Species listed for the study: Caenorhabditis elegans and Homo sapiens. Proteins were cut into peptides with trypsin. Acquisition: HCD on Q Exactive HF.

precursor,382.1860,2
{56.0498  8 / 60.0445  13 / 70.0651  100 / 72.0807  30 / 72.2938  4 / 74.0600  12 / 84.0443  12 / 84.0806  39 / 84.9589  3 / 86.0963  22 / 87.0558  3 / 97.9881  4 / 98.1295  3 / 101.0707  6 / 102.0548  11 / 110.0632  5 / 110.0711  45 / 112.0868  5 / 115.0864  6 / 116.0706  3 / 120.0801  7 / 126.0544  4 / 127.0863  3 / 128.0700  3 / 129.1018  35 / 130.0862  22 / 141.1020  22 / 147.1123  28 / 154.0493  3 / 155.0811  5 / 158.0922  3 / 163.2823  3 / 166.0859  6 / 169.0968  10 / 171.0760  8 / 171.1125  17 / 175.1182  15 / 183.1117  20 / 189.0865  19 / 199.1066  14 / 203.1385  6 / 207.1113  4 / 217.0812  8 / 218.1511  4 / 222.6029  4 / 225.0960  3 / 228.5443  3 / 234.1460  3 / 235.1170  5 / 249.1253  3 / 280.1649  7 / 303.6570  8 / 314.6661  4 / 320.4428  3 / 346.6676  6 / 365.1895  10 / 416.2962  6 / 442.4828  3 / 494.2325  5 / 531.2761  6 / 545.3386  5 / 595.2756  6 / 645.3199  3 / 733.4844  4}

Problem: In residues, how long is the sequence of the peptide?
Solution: 7 residues.

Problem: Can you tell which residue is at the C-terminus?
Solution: Lysine, i.e. K.

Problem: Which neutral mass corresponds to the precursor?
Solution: Mass (neutral) 762.357 Da, computed as (m/z − 1.00728) × 2.

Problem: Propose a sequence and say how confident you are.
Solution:
1) APTEM[Oxidation]AK - very strong

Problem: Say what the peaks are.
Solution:
y1 147.11
y2 218.15
y3 365.19
y4 494.23
y5 595.28
y6²⁺ 346.67
b2 169.10
y1-H2O 129.10
y1-NH3 130.09
y5-CH4SO 531.28
y6-CH4SO²⁺ 314.67
a2 141.10
immonium P 70.07
immonium T 74.06
immonium E-H2O 84.04
immonium K-NH3 84.08
immonium E 102.05

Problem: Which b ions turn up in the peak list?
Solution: b2.

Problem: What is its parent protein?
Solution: Splicing factor, arginine/serine-rich 19 (SCAF1, Q9H7N4, Homo sapiens), residues 883 to 889.

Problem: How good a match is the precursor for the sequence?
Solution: Since the calculated m/z is 382.1864, the error works out to -1.0 ppm.